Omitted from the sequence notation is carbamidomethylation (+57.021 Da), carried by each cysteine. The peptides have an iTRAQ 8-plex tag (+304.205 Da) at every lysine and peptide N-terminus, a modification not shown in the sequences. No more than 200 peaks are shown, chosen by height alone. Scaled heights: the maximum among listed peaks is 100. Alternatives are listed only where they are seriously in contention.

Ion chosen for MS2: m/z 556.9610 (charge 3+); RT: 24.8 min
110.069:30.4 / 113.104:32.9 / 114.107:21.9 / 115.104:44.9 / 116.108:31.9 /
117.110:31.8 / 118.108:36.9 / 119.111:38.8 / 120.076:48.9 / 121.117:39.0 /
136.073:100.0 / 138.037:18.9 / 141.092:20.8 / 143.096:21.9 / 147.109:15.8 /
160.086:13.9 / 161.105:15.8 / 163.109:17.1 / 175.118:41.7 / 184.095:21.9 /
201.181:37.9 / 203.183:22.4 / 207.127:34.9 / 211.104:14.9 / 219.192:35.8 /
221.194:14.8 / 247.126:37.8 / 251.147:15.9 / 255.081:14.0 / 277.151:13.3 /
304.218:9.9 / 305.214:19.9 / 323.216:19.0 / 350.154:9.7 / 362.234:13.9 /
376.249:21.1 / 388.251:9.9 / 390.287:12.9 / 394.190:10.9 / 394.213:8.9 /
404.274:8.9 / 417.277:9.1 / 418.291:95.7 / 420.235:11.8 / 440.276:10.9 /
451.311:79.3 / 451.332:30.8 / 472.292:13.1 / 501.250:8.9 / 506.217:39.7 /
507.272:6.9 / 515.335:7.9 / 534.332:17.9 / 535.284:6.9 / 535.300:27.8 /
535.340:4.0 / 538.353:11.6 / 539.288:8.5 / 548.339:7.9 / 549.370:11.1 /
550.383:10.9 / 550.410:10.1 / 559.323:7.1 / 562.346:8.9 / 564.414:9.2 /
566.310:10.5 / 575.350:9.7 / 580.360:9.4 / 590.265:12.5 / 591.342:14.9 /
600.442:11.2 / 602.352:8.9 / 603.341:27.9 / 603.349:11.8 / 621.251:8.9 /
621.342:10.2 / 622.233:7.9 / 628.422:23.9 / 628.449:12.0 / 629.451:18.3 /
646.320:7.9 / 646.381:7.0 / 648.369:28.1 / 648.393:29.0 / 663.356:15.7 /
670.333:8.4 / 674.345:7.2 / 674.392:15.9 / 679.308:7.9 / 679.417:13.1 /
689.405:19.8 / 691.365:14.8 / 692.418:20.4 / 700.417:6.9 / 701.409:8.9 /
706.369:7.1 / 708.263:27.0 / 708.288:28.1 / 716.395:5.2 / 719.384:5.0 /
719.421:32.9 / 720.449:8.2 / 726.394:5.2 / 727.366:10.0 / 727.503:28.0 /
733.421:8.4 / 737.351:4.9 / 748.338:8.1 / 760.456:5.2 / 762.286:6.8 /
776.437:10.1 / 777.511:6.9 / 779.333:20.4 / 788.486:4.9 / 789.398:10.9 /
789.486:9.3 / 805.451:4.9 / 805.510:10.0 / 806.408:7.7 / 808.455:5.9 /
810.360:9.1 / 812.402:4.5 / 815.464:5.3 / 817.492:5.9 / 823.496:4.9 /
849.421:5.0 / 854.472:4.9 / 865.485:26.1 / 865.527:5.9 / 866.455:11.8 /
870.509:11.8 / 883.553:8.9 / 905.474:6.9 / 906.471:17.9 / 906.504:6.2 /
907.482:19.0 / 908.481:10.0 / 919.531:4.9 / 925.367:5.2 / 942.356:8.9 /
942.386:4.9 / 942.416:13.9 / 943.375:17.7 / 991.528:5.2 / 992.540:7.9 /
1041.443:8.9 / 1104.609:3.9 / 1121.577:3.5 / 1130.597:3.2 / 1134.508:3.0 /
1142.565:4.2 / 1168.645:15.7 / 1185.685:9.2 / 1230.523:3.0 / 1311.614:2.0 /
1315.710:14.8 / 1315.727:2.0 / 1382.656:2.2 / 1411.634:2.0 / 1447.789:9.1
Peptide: LPLVYASDCGNR [0.98]
Monoisotopic mass: 1667.8608 Da
Explained intensity: 27%
Backbone bonds with an ion: 7 of 11
Fragment assignments: Y immonium 136.073, b1 418.291, reporter ion 115.104, y1 175.118, y4 506.217, reporter ion 121.117, reporter ion 119.111, reporter ion 118.108, reporter ion 113.104, reporter ion 116.108, reporter ion 117.110, b4 727.503, y6 708.263, b3 628.422, reporter ion 114.107, a3 600.442, y5 621.251, y9 1041.443, y8 942.356, y7-NH3 762.286

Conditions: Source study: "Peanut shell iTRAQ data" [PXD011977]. Sample: Arachis hypogaea. Conditions of this sample: run type: fraction series; material: shell; extract: high-pH reversed-phase peptide fraction; itraq channels: mixed treatment conditions. The digesting enzyme was trypsin. Instrument for these spectra: TripleTOF 5600.